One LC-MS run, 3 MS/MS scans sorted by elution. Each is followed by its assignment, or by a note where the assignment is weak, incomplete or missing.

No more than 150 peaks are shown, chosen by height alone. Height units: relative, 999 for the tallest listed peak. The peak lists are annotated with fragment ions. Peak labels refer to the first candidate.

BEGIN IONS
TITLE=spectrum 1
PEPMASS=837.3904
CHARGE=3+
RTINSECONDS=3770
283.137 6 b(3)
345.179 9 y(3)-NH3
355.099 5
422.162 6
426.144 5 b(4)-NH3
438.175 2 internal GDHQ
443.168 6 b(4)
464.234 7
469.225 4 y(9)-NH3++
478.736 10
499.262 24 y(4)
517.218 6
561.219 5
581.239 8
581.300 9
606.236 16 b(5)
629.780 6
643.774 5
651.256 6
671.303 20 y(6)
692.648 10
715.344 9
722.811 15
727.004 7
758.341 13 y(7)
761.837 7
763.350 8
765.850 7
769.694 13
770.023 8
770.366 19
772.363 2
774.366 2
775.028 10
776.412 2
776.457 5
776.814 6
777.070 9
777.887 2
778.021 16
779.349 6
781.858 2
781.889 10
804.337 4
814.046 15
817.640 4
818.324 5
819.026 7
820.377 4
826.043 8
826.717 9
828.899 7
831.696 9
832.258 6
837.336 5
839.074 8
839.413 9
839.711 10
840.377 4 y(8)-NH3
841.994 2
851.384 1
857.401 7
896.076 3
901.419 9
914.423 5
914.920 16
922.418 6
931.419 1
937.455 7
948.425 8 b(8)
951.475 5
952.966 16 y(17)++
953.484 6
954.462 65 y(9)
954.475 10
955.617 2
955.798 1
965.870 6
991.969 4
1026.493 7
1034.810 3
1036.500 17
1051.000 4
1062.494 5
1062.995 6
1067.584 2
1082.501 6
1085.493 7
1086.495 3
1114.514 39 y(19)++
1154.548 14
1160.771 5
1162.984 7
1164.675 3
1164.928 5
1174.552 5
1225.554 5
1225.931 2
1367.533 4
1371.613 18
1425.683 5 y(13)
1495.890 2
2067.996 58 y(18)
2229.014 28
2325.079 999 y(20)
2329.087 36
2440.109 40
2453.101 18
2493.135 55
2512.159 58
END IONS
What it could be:
  ANPC[+57.0215]YTQIHPTC[+57.0215]IPVSGDHQSK: 0.90
Elemental formula: C106H164N32O35S2 | Calculated mass: 2509.1478 Da | Error: +0.6 ppm | Cleavages seen: 10 of 21

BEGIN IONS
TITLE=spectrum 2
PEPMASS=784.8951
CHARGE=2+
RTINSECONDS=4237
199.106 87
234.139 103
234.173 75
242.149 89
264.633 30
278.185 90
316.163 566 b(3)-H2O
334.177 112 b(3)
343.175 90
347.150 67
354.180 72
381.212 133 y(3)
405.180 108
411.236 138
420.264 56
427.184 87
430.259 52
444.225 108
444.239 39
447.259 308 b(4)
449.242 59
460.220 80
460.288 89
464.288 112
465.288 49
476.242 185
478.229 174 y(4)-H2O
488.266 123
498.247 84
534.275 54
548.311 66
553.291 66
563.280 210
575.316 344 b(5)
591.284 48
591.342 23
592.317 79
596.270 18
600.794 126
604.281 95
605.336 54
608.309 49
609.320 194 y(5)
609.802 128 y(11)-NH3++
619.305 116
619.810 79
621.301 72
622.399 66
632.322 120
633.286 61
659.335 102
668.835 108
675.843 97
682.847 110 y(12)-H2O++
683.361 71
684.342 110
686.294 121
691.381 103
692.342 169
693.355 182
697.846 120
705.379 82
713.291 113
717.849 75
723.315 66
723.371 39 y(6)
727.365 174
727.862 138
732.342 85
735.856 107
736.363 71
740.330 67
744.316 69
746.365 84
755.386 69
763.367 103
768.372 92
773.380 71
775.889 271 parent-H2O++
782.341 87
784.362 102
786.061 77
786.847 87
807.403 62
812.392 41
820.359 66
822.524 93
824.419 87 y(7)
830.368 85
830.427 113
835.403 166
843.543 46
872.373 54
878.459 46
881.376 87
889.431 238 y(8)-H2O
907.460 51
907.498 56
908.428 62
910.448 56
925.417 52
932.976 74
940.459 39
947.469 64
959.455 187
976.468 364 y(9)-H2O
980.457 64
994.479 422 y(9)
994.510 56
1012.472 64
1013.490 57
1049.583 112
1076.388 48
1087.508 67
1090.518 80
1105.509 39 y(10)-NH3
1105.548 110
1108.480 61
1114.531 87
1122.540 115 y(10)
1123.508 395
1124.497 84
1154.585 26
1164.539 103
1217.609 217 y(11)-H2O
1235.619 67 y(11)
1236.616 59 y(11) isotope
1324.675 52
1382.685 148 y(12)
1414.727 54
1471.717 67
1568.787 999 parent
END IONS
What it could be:
  VSFLQST[-18.0106]TNLDFSK: 0.50
  VSFLQS[-18.0106]TTNLDFSK: 0.25
  VSFLQSTT[-18.0106]NLDFSK: 0.10
  VSFLQSTTNLD[-18.0106]FSK: 0.05
Too few site-determining ions to place the modification firmly.

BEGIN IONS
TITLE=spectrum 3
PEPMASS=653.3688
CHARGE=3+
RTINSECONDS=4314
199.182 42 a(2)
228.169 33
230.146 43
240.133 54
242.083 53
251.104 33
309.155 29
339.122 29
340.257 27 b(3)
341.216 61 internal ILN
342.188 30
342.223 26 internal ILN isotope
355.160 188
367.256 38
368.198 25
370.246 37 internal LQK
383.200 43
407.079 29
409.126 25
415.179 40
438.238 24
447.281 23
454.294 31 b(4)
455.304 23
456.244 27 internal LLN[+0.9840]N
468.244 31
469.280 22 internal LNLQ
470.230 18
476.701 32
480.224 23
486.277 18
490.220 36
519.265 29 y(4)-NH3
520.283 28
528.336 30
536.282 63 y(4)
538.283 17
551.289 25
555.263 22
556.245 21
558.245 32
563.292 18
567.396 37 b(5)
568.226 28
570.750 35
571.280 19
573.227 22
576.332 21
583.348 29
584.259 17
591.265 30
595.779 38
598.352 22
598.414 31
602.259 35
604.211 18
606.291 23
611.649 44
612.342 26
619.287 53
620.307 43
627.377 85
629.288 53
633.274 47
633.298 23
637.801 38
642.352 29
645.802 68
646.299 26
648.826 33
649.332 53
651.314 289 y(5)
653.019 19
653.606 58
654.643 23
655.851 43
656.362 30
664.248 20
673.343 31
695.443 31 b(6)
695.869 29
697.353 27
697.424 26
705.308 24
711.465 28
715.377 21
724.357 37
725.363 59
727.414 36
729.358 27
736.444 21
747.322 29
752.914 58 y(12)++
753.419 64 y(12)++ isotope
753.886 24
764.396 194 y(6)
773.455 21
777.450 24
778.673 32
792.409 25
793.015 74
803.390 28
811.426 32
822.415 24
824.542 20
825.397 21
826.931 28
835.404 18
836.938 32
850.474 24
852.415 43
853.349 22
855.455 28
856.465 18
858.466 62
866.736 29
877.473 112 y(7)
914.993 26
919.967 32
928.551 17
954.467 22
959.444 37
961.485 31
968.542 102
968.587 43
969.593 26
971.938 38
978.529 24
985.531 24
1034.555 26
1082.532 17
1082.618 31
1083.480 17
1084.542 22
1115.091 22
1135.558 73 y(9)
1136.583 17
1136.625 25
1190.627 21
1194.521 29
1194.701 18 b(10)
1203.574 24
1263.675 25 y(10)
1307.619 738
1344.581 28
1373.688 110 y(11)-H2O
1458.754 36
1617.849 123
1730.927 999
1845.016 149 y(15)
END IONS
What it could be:
  IILNLQKEELLN[+0.9840]NFQK: 0.98
Elemental formula: C89H148N22O27 | Calculated mass: 1957.0884 Da | Error: -2.0 ppm | Cleavages seen: 10 of 15 | Source protein: Outer membrane protein TolC (SAMN05444388_104238, A0A1M5MND3)

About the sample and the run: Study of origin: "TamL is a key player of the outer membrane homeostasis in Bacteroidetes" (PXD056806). Material from Flavobacterium johnsoniae was analysed. The sample: medium: CYE medium. The protease here was trypsin. The mass spectrometer used for acquisition was timsTOF Pro.